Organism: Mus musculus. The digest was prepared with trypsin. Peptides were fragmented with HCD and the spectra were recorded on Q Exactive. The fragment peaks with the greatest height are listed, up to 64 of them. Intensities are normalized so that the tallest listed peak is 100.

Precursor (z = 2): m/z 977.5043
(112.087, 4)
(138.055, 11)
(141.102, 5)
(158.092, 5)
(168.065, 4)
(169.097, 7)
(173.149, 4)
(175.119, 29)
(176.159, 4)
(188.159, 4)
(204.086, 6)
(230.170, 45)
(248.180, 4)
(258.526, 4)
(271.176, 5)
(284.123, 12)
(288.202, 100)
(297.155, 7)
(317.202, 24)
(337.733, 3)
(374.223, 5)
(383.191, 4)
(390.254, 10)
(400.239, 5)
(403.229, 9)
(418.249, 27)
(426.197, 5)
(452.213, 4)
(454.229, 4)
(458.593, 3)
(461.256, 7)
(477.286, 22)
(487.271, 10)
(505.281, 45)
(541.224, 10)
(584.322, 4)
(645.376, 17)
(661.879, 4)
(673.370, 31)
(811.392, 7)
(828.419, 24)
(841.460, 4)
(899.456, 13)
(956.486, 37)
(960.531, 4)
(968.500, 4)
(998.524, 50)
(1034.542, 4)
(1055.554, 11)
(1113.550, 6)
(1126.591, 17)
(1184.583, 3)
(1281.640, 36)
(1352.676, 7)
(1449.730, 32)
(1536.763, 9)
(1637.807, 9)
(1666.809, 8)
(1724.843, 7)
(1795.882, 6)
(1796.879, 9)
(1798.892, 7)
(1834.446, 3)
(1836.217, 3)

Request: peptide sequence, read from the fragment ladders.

Since the precursor at m/z 977.5043 has charge 2+, its neutral mass is 1952.994 Da.

y ladder, read from the C-terminal end, beginning with water plus a proton (19.018):
y1 175.119: +156.101 = R
y2 288.202: +113.083 = L/I
y3 403.229: +115.027 = D
y 828.419: +425.190 = a stretch of undetermined residues
y 899.456: +71.037 = A
y 998.524: +99.068 = V
y 1113.550: +115.026 = D
y 1184.583: +71.033 = A
y 1281.640: +97.057 = P
y 1352.676: +71.036 = A
y 1449.730: +97.054 = P
y 1536.763: +87.033 = S
y 1637.807: +101.044 = T
The last y ion falls 316.19 short of MH+, which corresponds to S with the terminal +229.16

Stepping through the b ions from the N-terminus, beginning from a proton (1.007):
b1 317.202: +316.195 = S with the terminal +229.16
b2 418.249: +101.047 = T
b3 505.281: +87.032 = S
b5 673.370: +168.089 = maybe A + P; order not shown
b7 841.460: +168.090 = maybe A + P; order not shown
b8 956.486: +115.026 = D
b9 1055.554: +99.068 = V
b10 1126.591: +71.037 = A
b 1666.809: +540.218 = a stretch of undetermined residues
Subtracting water and the last b ion from MH+: 269.18 = maybe L/I + R; order not shown

The steps fix [TMT6plex]-STSPAPADVA<gap 425.190>DLR, where a mass stands for residues that they leave open. L is written for L/I.

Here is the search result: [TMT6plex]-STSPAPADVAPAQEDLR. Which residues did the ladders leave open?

PAQE accounts for the 425.190 gap (calc. 425.191).
Whole peptide: calculated 1953.001 Da, measured 1952.994.

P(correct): 0.99
Peaks accounted for:
112.087 → immonium R-NH3
141.102 → internal PA-CO
158.092 → y1-NH3
169.097 → internal PA
175.119 → y1
230.170 → intact tag
271.176 → y2-NH3
284.123 → internal PAD
288.202 → y2
297.155 → internal PAQ
317.202 → b1
383.191 → internal PADV
390.254 → a2
400.239 → b2-H2O
403.229 → y3
418.249 → b2
426.197 → internal PAQE
452.213 → internal PAPAD
454.229 → internal PADVA
477.286 → a3
487.271 → b3-H2O
505.281 → b3
541.224 → internal PAQED
584.322 → b4-H2O
645.376 → a5
673.370 → b5
811.392 → y7-NH3
828.419 → y7
841.460 → b7
899.456 → y8
956.486 → b8
968.500 → precursor-H2O^2
998.524 → y9
1055.554 → b9
1113.550 → y10
1126.591 → b10
1184.583 → y11
1281.640 → y12
1352.676 → y13
1449.730 → y14
1536.763 → y15
1637.807 → y16
1666.809 → b15